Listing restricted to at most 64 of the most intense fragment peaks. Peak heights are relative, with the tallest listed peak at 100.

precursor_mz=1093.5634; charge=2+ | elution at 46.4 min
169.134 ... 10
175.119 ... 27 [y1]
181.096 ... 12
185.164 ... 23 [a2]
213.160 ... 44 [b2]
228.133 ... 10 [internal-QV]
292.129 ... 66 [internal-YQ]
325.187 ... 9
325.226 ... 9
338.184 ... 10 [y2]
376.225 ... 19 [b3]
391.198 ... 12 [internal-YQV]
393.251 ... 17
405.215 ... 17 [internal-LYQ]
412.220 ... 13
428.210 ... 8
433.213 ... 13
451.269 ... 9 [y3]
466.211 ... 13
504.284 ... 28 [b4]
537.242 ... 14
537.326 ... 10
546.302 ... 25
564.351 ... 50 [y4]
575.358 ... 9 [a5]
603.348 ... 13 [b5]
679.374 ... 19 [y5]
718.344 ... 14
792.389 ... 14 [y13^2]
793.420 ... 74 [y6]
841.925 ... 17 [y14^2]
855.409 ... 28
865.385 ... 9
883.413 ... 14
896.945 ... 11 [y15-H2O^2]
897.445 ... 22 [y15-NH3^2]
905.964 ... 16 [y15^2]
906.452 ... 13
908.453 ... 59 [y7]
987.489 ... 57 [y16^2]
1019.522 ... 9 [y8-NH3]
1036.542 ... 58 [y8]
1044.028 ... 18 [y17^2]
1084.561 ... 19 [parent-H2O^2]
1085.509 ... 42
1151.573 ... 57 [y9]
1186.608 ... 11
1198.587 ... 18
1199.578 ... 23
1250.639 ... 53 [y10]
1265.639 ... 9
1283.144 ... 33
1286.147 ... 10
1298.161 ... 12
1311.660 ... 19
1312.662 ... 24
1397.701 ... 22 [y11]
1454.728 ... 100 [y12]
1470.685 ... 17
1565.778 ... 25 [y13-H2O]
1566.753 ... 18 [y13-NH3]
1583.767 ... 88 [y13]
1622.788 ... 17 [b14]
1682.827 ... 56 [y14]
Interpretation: VLYQVEGFVDKN(deam)NDLLYR, probability 95% / VLYQVEGFVDKNN(deam)DLLYR, probability 5%
The fragments leave the site open.
Modifications: deamidation on N12
Molecular formula: C100H152N24O31
Calculated mass: 2185.1055 Da
Precursor error: +3.1 ppm
Bond coverage: 17 of 17
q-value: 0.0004
Source protein: Unconventional myosin-Ib (MYO1B, O43795)
Residues: 519-536
Observed mass: 2185.112 Da

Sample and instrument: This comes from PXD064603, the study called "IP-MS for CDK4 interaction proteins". Taxon: Homo sapiens. HEK-293T cells transfected with Flag-CDK4 or Flag empty vector for 48 h, NP-40 lysis, Flag M2-agarose immunoprecipitation, SDS-PAGE, in-gel digestion; Orbitrap Fusion Lumos LC-MS/MS. Conditions of this sample: strain: HEK-293T; material: cells; genotype: Flag-CDK4 overexpression; treatment: anti-Flag immunoprecipitation; time: 48 h after transfection; extract: Flag M2-agarose pull-down, SDS-PAGE. The digestion used trypsin. Recorded with HCD fragmentation (instrument: Orbitrap Fusion Lumos).